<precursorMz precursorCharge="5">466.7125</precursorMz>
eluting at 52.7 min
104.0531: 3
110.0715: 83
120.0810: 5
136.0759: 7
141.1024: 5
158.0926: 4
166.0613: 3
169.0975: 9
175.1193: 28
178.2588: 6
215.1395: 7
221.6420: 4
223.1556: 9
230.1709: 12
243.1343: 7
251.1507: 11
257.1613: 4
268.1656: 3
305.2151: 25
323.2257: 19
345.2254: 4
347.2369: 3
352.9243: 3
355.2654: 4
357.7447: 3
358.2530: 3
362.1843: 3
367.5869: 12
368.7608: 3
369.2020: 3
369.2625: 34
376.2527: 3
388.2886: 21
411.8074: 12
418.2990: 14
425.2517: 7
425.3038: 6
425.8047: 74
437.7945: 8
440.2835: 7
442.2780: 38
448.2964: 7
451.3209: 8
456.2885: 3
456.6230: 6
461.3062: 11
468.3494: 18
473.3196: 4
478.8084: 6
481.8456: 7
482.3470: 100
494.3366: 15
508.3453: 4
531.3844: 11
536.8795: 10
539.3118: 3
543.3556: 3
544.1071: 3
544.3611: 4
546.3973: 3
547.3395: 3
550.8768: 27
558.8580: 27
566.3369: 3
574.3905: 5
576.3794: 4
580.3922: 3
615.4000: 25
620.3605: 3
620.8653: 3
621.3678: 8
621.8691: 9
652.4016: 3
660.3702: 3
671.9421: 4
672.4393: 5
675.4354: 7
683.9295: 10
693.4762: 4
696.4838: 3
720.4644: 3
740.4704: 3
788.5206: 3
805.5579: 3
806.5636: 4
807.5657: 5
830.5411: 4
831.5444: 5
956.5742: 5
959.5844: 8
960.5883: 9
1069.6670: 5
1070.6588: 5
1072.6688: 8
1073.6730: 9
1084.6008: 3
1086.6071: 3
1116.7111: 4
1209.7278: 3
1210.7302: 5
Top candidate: [+304.2071]-K[+304.2071]LIHLEIK[+304.2071]PAVR
Confidence: 99%
Explained intensity: 62%
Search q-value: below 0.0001
From protein: Dual specificity mitogen-activated protein kinase kinase 2 (Map2k2, Q63932)
Position in protein: 101-112
Fragment matches: 175.1193 [y1], 345.2254 [y3], 442.2780 [y4], 221.6420 [y4++], 437.7945 [y5++], 494.3366 [y6++], 1116.7111 [y7], 558.8580 [y7++], 615.4000 [y8++], 683.9295 [y9++], 456.2885 [y9+++], 740.4704 [y10++], 369.2625 [b1++], 425.8047 [b2++], 482.3470 [b3++], 550.8768 [b4++], 367.5869 [b4+++], 671.9421 [b6++], 448.2964 [b6+++], 158.0926 [y1-NH3], 257.1613 [y2-NH3], 425.2517 [y4-NH3], 141.1024 [internal PA-CO], 169.0975 [internal PA], 215.1395 [internal LE-CO], 223.1556 [internal IH-CO], 243.1343 [internal LE], 251.1507 [internal IH], 268.1656 [internal PAV], 546.3973 [internal IK[+304.2071]], 675.4354 [internal EIK[+304.2071]], 788.5206 [internal LEIK[+304.2071]], 110.0715 [Imm-H], 305.2151 [intact tag], 672.4393 [b6++ 13C]

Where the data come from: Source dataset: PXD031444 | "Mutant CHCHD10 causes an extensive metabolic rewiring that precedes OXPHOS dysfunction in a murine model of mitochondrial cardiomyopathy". Taxonomy: Mus musculus. Cleavage enzyme: trypsin. The instrument in this experiment was Orbitrap Fusion Lumos; ions were fragmented by HCD.